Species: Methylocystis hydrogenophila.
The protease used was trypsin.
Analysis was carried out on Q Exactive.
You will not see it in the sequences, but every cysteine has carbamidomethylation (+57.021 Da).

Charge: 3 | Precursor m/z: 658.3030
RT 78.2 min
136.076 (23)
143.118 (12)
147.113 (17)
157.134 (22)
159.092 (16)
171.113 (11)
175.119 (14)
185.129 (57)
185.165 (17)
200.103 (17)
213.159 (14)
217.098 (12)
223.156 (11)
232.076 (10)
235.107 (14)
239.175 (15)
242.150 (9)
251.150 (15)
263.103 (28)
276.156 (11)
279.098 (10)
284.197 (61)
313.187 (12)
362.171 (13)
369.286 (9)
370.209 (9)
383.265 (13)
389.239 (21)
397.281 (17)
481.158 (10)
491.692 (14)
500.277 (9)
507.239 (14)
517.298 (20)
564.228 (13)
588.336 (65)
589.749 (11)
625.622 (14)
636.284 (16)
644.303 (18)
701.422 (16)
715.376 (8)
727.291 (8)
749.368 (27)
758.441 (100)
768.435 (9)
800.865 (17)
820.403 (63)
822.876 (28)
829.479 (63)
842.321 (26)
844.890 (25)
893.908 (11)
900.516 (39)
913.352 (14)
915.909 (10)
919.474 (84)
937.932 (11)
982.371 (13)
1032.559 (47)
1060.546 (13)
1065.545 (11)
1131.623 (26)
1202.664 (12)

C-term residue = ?
Lysine, written K.

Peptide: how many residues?
18 residues in total.

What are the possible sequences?
  FDVSDYDACAAGIAQIEK (99%)

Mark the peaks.
y(7) = 758.441, y(5) = 588.336, y(8) = 829.479, y(9) = 900.516, b(2) = 263.103, b(7) = 842.321, imm Y = 136.076, y(3) = 389.239, y(4) = 517.298, internal-AAG = 200.103, y(1) = 147.113, y(6) = 701.422, a(2) = 235.107, b(8) = 913.352, b(3) = 362.171, y(10) = 1060.546, b(5) = 564.228, internal-IAQ = 313.187, y(2) = 276.156, internal-SDYD = 481.158, internal-AGI = 242.150, y(4)-17 = 500.277, internal-GIAQ = 370.209, b(6) = 727.291
Probable second peptide in the scan: IAVIVALESTGDK/2 at m/z 658.38, with b(2) = 185.129, b(3) = 284.197, b(4) = 397.281, y(5) = 507.239, y(6) = 636.284, y(7) = 749.368, y(8) = 820.403, y(9) = 919.474, y(10) = 1032.559, y(11) = 1131.623, y(12) = 1202.664